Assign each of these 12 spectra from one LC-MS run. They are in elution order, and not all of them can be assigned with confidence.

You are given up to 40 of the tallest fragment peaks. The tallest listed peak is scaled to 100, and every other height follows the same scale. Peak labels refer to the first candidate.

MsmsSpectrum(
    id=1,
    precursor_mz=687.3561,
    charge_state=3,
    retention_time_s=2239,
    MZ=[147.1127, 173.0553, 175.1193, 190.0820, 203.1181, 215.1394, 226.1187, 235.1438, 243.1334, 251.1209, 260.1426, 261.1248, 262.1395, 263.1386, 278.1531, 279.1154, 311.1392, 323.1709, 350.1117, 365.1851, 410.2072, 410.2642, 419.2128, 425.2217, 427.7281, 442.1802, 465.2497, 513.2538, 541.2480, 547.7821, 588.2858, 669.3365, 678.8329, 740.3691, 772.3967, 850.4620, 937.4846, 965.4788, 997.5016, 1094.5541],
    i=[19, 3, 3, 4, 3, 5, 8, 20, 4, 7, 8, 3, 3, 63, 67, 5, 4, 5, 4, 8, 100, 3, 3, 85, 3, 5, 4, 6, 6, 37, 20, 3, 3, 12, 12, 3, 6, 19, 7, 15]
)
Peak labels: none made
Call: no peptide assigned

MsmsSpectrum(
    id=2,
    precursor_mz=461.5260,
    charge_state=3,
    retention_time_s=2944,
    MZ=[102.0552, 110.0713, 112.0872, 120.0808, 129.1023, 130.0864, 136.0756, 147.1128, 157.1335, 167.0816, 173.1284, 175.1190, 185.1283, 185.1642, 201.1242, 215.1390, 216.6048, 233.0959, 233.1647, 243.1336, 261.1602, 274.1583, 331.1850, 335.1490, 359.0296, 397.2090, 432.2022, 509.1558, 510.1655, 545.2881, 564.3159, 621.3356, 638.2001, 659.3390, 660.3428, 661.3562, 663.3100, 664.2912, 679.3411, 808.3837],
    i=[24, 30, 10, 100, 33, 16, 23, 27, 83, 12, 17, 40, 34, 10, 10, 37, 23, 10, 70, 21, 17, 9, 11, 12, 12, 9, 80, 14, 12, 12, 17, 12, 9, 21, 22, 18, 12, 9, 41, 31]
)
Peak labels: 102.0552: imm(E), 112.0872: imm(R-NH3), 157.1335: a2+, 175.1190: y1+, 185.1283: b2+, 216.6048: y3++, 335.1490: y2+, 432.2022: y3+, 509.1558: b5+, 545.2881: y4+, 638.2001: b6+
Call: ALVGDEAELPC[+57.0215]R + an iron(III) ion in place of three protons (+52.911 Da) (site open), 0.90

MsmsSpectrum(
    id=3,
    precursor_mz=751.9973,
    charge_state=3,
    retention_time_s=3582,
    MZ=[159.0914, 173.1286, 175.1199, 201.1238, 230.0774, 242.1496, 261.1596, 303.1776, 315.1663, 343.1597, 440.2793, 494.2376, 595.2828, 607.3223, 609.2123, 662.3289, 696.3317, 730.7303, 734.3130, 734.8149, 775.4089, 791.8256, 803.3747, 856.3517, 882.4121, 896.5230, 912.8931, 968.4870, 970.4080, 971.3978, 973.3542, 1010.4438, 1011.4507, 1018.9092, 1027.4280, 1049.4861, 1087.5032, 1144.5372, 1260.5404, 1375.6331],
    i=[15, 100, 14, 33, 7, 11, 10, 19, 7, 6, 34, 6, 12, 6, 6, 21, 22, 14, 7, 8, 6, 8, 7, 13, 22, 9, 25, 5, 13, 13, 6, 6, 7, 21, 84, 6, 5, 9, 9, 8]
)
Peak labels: 159.0914: imm(W), 173.1286: a2+, 175.1199: y1+, 201.1238: b2+, 230.0774: int. ND, 303.1776: y2+, 315.1663: b3+, 343.1597: int. NDL, 595.2828: y4+, 696.3317: y5+, 791.8256: y12++, 856.3517: y13++, 882.4121: y6+, 912.8931: y14++, 970.4080: y15++, 1018.9092: y16-NH3++, 1027.4280: y16++
Call: TVNDLEDSYGQQWTYEQR with a sodium ion in place of a proton (+21.982 Da) (unlocalised), 0.90

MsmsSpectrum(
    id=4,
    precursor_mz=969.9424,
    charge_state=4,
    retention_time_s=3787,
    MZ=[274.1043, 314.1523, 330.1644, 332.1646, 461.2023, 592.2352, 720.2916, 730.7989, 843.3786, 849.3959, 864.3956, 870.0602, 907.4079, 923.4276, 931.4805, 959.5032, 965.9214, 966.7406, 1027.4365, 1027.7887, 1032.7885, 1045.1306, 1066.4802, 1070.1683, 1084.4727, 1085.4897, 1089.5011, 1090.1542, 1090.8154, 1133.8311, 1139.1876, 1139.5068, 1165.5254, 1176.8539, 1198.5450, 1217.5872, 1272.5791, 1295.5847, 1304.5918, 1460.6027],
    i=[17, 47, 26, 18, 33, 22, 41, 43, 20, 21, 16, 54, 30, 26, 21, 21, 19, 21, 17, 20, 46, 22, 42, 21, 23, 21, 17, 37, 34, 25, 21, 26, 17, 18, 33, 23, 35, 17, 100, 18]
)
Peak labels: 274.1043: int. TGD, 314.1523: b3-H2O+, 330.1644: int. SLE, 332.1646: b3+, 461.2023: b4+, 592.2352: y4+, 720.2916: y5+, 730.7989: y12++, 843.3786: y14++, 870.0602: y24+++, 1032.7885: y29+++, 1066.4802: y30+++, 1090.1542: y31+++, 1139.1876: y32+++, 1198.5450: y22++, 1295.5847: y24-H2O++, 1304.5918: y24++, 1460.6027: y12+
Call: MSLEFATGDSTQPN[+0.9840]GGLSHTGTPKPPGVQM[+15.9949]DQPC[+57.0215]C[+57.0215]R via the M+1 peak, 0.80; MSLEFATGDSTQPNGGLSHTGTPKPPGVQM[+15.9949]DQPC[+57.0215]C[+57.0215]R via the M+2 peak, 0.10
The extra dalton could be deamidation or an isotope peak.

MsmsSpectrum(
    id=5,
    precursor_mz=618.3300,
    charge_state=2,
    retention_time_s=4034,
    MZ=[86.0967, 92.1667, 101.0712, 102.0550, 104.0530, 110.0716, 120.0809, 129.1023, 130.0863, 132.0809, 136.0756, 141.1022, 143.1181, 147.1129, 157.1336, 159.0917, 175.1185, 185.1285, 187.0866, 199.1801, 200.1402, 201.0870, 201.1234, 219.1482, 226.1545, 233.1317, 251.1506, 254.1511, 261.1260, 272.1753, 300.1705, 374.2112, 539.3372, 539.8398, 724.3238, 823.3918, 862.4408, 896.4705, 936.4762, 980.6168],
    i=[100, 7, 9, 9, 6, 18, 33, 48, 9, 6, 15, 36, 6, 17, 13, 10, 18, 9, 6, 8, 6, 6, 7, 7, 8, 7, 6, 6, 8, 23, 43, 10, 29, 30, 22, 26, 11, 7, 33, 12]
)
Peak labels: 86.0967: imm(L/I), 102.0550: imm(E), 136.0756: imm(Y), 159.0917: imm(W), 175.1185: y1+, 201.0870: int. AE, 272.1753: a2+, 300.1705: b2+, 724.3238: y6+, 823.3918: y7+, 936.4762: y8+
Call: IWIVGEYAER, 0.80

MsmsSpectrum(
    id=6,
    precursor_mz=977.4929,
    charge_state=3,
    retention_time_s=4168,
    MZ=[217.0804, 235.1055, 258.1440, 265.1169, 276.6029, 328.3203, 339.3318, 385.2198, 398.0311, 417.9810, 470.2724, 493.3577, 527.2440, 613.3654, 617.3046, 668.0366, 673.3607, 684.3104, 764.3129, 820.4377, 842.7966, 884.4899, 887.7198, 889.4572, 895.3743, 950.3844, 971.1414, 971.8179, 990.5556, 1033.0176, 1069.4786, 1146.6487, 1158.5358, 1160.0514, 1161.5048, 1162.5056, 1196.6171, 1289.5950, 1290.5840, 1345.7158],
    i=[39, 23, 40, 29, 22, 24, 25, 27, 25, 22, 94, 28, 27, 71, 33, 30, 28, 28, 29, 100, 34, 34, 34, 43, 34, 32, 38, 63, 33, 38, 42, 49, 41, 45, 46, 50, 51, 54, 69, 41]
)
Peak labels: 258.1440: y2-NH3+, 265.1169: b2+, 385.2198: y3-H2O+, 613.3654: y5+, 820.4377: y14++, 884.4899: y15++, 971.1414: parent-NH3+++, 990.5556: y8+, 1158.5358: b20++, 1161.5048: b10+, 1162.5056: b10+ isotope, 1289.5950: b11+
Call: YTLC[+57.0215]SDNHGIKPPTPEQYLTPLQQK via the M+2 peak, 0.35; YTLC[+57.0215]SDNHGIKPPTPEQ[+0.9840]YLTPLQQK via the M+1 peak, 0.20
The extra dalton could be deamidation or an isotope peak.

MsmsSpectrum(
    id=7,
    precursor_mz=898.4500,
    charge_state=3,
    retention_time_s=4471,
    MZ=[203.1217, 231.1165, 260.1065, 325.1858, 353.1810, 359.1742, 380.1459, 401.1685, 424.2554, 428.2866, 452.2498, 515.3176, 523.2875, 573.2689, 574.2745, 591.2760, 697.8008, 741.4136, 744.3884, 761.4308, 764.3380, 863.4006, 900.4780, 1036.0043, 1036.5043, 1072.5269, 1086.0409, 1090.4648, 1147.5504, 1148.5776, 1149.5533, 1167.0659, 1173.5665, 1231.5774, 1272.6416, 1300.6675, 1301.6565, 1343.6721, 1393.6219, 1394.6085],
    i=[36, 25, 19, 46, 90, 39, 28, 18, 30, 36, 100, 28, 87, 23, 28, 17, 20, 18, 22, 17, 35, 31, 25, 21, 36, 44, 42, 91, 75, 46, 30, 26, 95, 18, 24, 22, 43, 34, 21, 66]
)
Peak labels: 203.1217: a2+, 231.1165: b2+, 359.1742: b3+, 574.2745: y10++, 863.4006: b8+, 1036.0043: y19++, 1036.5043: y19++ isotope, 1147.5504: y10+, 1167.0659: y21++
Call: VMQYVNGATTTHQLPVAEAMLTC[+57.0215]R via the M+2 peak, 0.55

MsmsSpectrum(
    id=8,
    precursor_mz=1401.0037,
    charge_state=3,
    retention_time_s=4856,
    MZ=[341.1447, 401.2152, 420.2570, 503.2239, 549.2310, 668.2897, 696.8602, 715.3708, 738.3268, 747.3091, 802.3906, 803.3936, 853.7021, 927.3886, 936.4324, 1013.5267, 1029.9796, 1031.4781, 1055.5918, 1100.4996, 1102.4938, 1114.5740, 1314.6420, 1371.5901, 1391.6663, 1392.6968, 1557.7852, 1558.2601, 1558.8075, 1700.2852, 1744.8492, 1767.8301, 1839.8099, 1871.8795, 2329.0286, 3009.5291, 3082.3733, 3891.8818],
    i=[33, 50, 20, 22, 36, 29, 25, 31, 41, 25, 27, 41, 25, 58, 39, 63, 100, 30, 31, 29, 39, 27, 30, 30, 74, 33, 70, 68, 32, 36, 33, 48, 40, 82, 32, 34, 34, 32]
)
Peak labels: 401.2152: y3+, 715.3708: b6+, 802.3906: b7+, 803.3936: y7+, 936.4324: y18++, 1013.5267: y9+, 1114.5740: y10+, 1314.6420: y12+, 1557.7852: y15+, 1871.8795: y18+
Call: SQKEELSPGGLC[+57.0215]PLVESTSEEAPC[+57.0215]GSGVAETPLSTDVPER via the M+1 peak, 0.60

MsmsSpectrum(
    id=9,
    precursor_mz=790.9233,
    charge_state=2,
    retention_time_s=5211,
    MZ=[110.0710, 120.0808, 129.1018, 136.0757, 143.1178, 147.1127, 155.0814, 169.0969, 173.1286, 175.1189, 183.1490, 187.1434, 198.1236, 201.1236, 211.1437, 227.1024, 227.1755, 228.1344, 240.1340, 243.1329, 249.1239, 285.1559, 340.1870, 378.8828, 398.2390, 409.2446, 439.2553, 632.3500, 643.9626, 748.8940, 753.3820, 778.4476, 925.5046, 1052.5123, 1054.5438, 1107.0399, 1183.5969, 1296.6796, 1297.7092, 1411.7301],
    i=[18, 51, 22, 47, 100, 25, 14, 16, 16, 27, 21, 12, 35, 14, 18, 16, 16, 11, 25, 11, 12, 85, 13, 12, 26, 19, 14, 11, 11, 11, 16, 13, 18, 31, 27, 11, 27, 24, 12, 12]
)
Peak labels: 120.0808: imm(F), 129.1018: y1-H2O+, 136.0757: imm(Y), 143.1178: a1+, 147.1127: y1+, 228.1344: int. NL, 243.1329: int. LE, 285.1559: b2+, 398.2390: b3+, 409.2446: y3+, 778.4476: y6+, 925.5046: y7+, 1054.5438: y8+, 1183.5969: y9+, 1296.6796: y10+
Call: [+57.0215]-LNLEEFQQLYVK, 0.65

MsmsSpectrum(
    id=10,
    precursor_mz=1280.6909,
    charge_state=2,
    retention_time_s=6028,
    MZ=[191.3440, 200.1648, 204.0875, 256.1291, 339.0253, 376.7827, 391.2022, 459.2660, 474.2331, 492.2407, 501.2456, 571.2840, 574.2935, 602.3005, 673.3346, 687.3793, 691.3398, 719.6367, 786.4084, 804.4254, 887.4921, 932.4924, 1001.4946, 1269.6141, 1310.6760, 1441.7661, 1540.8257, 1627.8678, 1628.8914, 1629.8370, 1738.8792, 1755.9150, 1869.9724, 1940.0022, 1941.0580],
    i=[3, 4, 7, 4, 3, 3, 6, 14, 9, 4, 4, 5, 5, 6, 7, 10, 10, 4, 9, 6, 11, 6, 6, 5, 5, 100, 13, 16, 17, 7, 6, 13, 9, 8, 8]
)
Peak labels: 1001.4946: y9-H2O+, 1441.7661: b14+, 1540.8257: b15+, 1628.8914: y16+, 1940.0022: b19-H2O+
Call: ESITRTSRAPAVATVGSIC[+57.0215]DLNLK via the M+1 peak, 0.45; LKFFQRPPPC[+57.0215]PLFGVRGSSGGAGK, 0.15
The fragments do not clearly separate these candidates.

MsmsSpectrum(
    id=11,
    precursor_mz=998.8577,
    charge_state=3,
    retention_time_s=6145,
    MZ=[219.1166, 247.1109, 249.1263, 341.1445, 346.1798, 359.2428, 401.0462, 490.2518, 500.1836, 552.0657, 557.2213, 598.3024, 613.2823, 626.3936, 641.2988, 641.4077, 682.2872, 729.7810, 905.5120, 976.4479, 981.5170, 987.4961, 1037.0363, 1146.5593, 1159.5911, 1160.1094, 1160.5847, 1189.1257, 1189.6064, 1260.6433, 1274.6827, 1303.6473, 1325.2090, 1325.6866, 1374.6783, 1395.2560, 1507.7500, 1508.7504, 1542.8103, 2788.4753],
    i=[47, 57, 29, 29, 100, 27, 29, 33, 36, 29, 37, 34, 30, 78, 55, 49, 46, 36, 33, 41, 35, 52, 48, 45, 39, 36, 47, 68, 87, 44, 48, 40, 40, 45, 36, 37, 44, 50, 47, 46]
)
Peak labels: 219.1166: a2+, 247.1109: b2+, 346.1798: b3+, 976.4479: y9+, 1146.5593: y11+, 1160.5847: y22++, 1189.1257: y23++, 1260.6433: b13+, 1507.7500: y14+, 1508.7504: y14+ isotope
Call: M[+15.9949]VVTAVGVNSQTGIIFTLLGAGGEEEEKK via the M+1 peak, 0.45; M[+15.9949]VVTAVGVN[+0.9840]SQTGIIFTLLGAGGEEEEKK, 0.20; M[+15.9949]VVTAVGVNSQ[+0.9840]TGIIFTLLGAGGEEEEKK, 0.10

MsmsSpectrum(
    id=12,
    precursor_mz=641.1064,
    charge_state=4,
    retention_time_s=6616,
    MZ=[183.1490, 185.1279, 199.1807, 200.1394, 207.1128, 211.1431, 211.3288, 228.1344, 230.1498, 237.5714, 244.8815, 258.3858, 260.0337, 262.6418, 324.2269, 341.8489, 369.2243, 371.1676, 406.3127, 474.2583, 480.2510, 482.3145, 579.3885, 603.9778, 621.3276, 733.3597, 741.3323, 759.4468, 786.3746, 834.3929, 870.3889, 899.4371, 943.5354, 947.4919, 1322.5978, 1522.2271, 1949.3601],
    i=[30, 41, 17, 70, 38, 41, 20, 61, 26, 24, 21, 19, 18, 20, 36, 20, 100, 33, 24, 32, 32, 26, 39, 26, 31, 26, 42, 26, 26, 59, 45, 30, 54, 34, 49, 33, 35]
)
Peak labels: 185.1279: b2+, 324.2269: int. PLL, 371.1676: y6++, 480.2510: y4+, 579.3885: b6+, 741.3323: y6+, 870.3889: y7+, 899.4371: y16++, 1322.5978: y12+
Call: ALAPLLLAFVTKPNGALETC[+57.0215]SFAR via the M+1 peak, 0.85

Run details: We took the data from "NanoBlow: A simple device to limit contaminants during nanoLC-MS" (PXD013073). The sample material stems from Mus musculus. The study tests a simple gas-curtain device (NanoBlow) that keeps contaminant ions out of the mass spectrometer inlet during nanoLC-MS. A mouse brain tryptic digest was injected repeatedly at two peptide loads to follow contaminant build-up and peptide identifications over many injections. Experimental condition: material: brain tryptic digest; dose: 100 ng peptide injected. Proteolytic enzyme: trypsin. Spectra from Q Exactive, fragmentation method HCD.